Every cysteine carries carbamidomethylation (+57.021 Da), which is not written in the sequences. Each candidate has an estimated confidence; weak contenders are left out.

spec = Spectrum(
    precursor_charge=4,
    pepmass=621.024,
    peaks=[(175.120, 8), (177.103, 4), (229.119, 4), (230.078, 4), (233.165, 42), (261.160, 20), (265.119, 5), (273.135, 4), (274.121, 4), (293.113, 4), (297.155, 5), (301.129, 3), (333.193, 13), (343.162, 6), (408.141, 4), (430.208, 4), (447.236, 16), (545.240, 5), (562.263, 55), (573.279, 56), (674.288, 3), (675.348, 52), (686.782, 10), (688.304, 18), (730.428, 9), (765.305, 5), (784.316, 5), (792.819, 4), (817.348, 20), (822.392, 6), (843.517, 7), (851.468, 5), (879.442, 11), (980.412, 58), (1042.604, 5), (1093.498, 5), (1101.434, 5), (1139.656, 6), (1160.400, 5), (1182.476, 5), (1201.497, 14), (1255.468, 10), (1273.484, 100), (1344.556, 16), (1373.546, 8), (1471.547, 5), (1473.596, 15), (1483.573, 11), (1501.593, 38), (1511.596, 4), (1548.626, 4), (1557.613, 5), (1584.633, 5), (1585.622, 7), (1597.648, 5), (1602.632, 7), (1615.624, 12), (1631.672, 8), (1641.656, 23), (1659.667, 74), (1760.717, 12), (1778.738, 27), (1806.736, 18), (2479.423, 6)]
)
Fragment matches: 333.19 -> y2 +WK, 447.24 -> y3 +N, 562.26 -> y4 +D, 675.35 -> y5 +I, 879.44 -> y7 +GF, 274.12 -> b2 +LC, 674.29 -> b6, 1101.43 -> b9 +FIE(+37.95), 1273.48 -> b11 +GD, 1501.59 -> b13 +VE, 1602.63 -> b14 +T, 1659.67 -> b15 +G, 1806.74 -> b16 +F, 430.21 -> y3-NH3, 545.24 -> y4-NH3, 1255.47 -> b11-H2O, 1483.57 -> b13-H2O, 1584.63 -> b14-H2O, 1585.62 -> b14-NH3, 1641.66 -> b15-H2O, 1473.60 -> a13, 1631.67 -> a15, 1778.74 -> a16, 229.12 -> int. VE, 230.08 -> int. DN, 233.17 -> int. FI-CO, 261.16 -> int. FI, 273.14 -> int. NW-CO, 301.13 -> int. NW, 343.16 -> int. IDN
Best match: LCNSQAFIEGDVETGFIDNWK plus a calcium ion in place of two protons (+37.947 Da), site not determined
Est. probability: 90%
Lower-ranked matches: none found

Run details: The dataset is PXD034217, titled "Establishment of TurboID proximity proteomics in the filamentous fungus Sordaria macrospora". The specimen is from Sordaria macrospora. The peptides result from digestion with trypsin. The peptides were measured on Q Exactive HF. Note that fragments of known charge are reported as if singly charged.